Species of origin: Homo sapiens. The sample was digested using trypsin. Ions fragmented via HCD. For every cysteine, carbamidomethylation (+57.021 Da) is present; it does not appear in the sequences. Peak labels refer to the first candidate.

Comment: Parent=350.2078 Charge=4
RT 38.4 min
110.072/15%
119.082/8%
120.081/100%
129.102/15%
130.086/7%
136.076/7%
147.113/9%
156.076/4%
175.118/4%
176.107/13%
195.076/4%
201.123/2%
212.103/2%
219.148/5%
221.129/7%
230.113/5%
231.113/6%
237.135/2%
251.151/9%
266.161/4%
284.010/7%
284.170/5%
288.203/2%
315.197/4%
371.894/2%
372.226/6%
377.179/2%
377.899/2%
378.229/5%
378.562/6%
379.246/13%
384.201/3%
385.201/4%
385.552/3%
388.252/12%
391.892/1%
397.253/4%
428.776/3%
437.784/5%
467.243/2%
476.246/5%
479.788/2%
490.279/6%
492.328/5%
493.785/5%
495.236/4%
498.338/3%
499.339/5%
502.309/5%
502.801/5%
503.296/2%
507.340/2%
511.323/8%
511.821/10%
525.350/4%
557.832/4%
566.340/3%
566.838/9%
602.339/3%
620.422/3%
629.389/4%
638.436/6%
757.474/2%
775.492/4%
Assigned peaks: Imm-H = 110.07, Imm-F = 120.08, y1-H2O = 129.10, y1-NH3 = 130.09, y1 = 147.11, internal TQ-H2O = 212.10, a2 = 221.13, internal TQ = 230.11, b2-H2O = 231.11, internal VH = 237.14, internal HL = 251.15, y2-H2O = 266.16, y2 = 284.17, b9+++ = 372.23, b3 = 377.18, y3-H2O = 379.25, internal FVH = 384.20, y6++ = 388.25, y3 = 397.25, y7++ = 437.78, internal HLKL = 492.33, y8-NH3++ = 502.80, y4-H2O = 507.34, y8++ = 511.32, y8++ 13C = 511.82, y4 = 525.35, b9++ = 557.83, y9-NH3++ = 566.84, y5 = 638.44, y6 = 775.49
Assignment: FTQFVHLKLHK [99%]
PTMs: none
Molecular formula: C68H104N18O14